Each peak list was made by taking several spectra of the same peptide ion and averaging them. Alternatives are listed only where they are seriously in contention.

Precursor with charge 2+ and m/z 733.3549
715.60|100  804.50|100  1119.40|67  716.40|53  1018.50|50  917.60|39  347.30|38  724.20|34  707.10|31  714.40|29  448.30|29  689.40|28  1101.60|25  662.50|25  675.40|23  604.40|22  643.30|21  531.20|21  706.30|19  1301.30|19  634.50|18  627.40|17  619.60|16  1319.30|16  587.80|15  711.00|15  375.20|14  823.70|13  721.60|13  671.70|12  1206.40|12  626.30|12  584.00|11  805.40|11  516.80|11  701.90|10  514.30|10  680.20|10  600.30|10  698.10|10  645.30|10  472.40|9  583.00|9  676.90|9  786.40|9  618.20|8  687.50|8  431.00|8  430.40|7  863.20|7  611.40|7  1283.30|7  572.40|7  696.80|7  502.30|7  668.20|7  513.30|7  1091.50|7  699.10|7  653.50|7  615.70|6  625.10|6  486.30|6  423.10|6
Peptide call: IADAC(cam)MDQLTSLK
Assignment confidence: 99%
Monoisotopic mass: 1464.6953 Da; Cleavages seen: 8 of 12; From protein: Vacuolar protein sorting-associated protein 35 (vps35, O74552); Taxon: Schizosaccharomyces pombe
Ion assignments: 804.50 is y_7, 1119.40 is b_10, 1018.50 is b_9, 347.30 is y_3, 724.20 is prec-H2O++, 448.30 is y_4, 689.40 is y_6, 531.20 is b_5, 1206.40 is b_11, 584.00 is y_10++, 805.40 is y_7 M+1, 676.90 is y_12++, 430.40 is y_4-H2O, 513.30 is b_5-H2O, 1091.50 is a_10

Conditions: The sample was sourced from Schizosaccharomyces pombe. Frag. method: CID. MS2 resolution: low (0.5 m/z tolerance).